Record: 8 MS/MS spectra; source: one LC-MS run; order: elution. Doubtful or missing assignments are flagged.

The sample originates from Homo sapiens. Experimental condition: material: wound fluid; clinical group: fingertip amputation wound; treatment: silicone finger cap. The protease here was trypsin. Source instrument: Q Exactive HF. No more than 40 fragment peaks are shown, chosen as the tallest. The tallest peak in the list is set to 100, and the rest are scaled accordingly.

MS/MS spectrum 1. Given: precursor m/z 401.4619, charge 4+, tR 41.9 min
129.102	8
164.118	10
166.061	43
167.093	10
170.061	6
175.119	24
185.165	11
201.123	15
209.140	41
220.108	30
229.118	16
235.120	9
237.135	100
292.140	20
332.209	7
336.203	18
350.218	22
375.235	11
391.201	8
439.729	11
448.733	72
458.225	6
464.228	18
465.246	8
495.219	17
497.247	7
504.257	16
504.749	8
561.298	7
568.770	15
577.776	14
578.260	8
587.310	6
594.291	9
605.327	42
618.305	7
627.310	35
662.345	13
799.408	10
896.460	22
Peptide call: LVHVEEPHTE[Carbamidomethyl]TVR (0.45) or LVHVEEPH[Carbamidomethyl]TETVR (0.30)
The peaks do not settle the modification site.
Neutral mass: 1601.818 Da
Matched peaks for the first candidate: 175.119 is y1; 185.165 is a2; 201.123 is TV internal; 209.140 is VH-CO internal; 229.118 is VE internal; 235.120 is PH internal; 237.135 is VH internal; 332.209 is b3-H2O; 336.203 is VHV internal; 350.218 is b3; 375.235 is y3; 391.201 is y6-H2O²⁺; 439.729 is y7-H2O²⁺; 448.733 is y7²⁺; 464.228 is y11³⁺; 465.246 is VHVE internal; 495.219 is HVEE internal; 497.247 is y12³⁺; 561.298 is y4; 568.770 is y9-H2O²⁺; 577.776 is y9²⁺; 618.305 is y10-H2O²⁺; 627.310 is y10²⁺; 662.345 is y5; 799.408 is y6; 896.460 is y7

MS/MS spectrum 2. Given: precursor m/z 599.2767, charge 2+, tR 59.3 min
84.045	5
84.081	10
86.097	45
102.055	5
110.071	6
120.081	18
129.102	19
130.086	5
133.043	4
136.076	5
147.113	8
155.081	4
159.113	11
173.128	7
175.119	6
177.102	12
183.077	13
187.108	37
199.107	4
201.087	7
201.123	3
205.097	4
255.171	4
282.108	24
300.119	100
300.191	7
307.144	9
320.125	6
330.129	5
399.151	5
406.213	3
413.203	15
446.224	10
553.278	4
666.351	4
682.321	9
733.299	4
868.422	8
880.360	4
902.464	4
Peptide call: [Acetyl]-TGESVEFVC[Carbamidomethyl]K (0.85)
Chemical formula: C51H80N12O19S; Neutral mass: 1196.539 Da
Matched peaks: 84.045 is imm. E-H2O; 84.081 is imm. K-NH3; 102.055 is imm. E; 120.081 is imm. F; 129.102 is y1-H2O; 130.086 is y1-NH3; 133.043 is imm. C(cam); 147.113 is y1; 183.077 is b2-H2O; 201.087 is b2; 307.144 is y2; 330.129 is b3; 399.151 is b4-H2O; 406.213 is y3; 553.278 is y4; 682.321 is y5; 868.422 is y7

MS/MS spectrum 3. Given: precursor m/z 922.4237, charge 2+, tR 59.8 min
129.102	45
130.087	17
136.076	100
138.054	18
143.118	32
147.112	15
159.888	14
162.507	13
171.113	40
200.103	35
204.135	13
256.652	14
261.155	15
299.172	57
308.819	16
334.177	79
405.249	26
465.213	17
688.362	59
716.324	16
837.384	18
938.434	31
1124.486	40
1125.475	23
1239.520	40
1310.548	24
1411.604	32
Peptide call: LGYVTADGETS[Formyl]GSITC[Carbamidomethyl]GK (0.40) or LGYVTADGETSGS[Formyl]ITC[Carbamidomethyl]GK (0.40)
The peaks do not settle the modification site.
Neutral mass: 1842.833 Da
Matched peaks for the first candidate: 129.102 is y1-H2O; 130.087 is y1-NH3; 136.076 is imm. Y; 143.118 is a2; 147.112 is y1; 171.113 is b2; 204.135 is y2; 334.177 is b3; 465.213 is y4; 837.384 is y8; 938.434 is y9; 1124.486 is y11; 1239.520 is y12; 1310.548 is y13; 1411.604 is y14

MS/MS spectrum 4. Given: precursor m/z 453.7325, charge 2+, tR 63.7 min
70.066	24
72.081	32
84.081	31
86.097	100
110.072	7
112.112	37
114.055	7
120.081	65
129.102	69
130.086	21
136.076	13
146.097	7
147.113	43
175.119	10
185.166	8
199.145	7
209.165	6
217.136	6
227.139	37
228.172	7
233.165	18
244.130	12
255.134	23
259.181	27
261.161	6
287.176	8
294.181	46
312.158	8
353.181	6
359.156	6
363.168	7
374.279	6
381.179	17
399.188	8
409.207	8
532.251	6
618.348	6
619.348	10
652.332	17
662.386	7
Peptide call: [Delta:H(2)C(2)]-LDGSVDFK (0.90)
Neutral mass: 905.450 Da
Matched peaks: 72.081 is imm. V; 84.081 is imm. K-NH3; 86.097 is imm. L/I; 112.112 is a1; 120.081 is imm. F; 129.102 is y1-H2O; 130.086 is y1-NH3; 147.113 is y1; 227.139 is a2; 244.130 is GSV internal; 255.134 is b2; 294.181 is y2; 312.158 is b3; 359.156 is DGSV internal; 381.179 is b4-H2O; 399.188 is b4; 409.207 is y3; 652.332 is y6

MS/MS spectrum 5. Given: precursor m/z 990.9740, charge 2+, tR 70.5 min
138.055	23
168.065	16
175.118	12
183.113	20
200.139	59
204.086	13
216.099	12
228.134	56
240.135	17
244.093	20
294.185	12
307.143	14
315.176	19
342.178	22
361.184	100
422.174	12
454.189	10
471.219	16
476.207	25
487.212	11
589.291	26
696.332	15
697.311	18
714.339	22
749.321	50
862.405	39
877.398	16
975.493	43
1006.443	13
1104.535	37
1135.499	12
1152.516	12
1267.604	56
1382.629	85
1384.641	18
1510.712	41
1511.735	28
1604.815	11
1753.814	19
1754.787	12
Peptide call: NLNEKDYELLC[Carbamidomethyl]LDGT[Formyl]R (0.90)
Chemical formula: C83H133N23O31S; Neutral mass: 1979.933 Da
Matched peaks: 175.118 is y1; 200.139 is a2; 216.099 is NE-CO internal; 228.134 is b2; 244.093 is NE internal; 342.178 is b3; 361.184 is y3; 454.189 is b4-NH3; 471.219 is b4; 476.207 is y4; 487.212 is NEKD internal; 589.291 is y5; 696.332 is b6-H2O; 697.311 is b6-NH3; 714.339 is b6; 749.321 is y6; 862.405 is y7; 877.398 is b7; 975.493 is y8; 1006.443 is b8; 1104.535 is y9; 1267.604 is y10; 1382.629 is y11; 1510.712 is y12; 1753.814 is y14

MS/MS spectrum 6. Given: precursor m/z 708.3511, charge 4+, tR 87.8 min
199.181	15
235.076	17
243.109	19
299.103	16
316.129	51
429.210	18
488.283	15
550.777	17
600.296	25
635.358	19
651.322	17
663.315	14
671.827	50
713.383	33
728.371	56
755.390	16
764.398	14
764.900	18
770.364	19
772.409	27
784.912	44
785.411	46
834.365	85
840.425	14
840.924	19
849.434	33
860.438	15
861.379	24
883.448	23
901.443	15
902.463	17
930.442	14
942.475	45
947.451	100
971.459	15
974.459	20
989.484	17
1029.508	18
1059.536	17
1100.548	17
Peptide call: [Carbamidomethyl]-SMGGKEDLIWELLNQAQEHFGKDK (0.15) or SMGGK[Carbamidomethyl]EDLIWELLNQAQEHFGKDK (0.05) or SMGGKEDLIWE[Carbamidomethyl]LLNQAQEHFGKDK (0.05) or SMGGKED[Carbamidomethyl]LIWELLNQAQEHFGKDK (0.05)
The peaks do not settle the modification site.
Neutral mass: 2829.375 Da
Matched peaks for the first candidate: 651.322 is y11²⁺; 713.383 is y6-H2O; 755.390 is y13-H2O²⁺; 764.398 is y13²⁺; 764.900 is y13²⁺ isotope; 860.438 is y7; 971.459 is b9-NH3; 1059.536 is y9

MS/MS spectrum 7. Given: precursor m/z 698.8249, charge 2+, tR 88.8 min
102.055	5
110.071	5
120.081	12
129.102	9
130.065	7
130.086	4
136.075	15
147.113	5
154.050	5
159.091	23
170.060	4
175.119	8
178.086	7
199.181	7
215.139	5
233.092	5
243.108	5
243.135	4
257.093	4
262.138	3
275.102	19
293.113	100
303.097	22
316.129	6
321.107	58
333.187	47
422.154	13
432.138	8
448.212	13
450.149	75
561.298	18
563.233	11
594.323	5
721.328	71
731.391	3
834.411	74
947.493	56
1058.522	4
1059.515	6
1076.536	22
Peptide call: [Acetyl]-DYELLC[Carbamidomethyl]LDGTR (0.65)
Neutral mass: 1395.635 Da
Matched peaks: 102.055 is imm. E; 136.075 is imm. Y; 175.119 is y1; 215.139 is EL-CO internal; 243.135 is EL internal; 293.113 is a2; 303.097 is b2-H2O; 321.107 is b2; 333.187 is y3; 422.154 is a3; 432.138 is b3-H2O; 448.212 is y4; 450.149 is b3; 561.298 is y5; 563.233 is b4; 721.328 is y6; 834.411 is y7; 947.493 is y8; 1058.522 is y9-H2O; 1059.515 is y9-NH3; 1076.536 is y9

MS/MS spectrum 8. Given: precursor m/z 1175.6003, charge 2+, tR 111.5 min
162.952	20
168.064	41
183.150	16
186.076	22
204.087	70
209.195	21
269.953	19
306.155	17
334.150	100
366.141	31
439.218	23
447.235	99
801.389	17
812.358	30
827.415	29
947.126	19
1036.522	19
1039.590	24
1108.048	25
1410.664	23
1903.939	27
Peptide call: VN[Ammonia-loss]HLYSDLSDALVIFQLYEK (0.40)
Neutral mass: 2349.186 Da
Matched peaks: 306.155 is a3; 334.150 is b3; 439.218 is y3; 447.235 is b4; 812.358 is b7; 827.415 is y6; 1039.590 is y8; 1410.664 is b13; 1903.939 is y16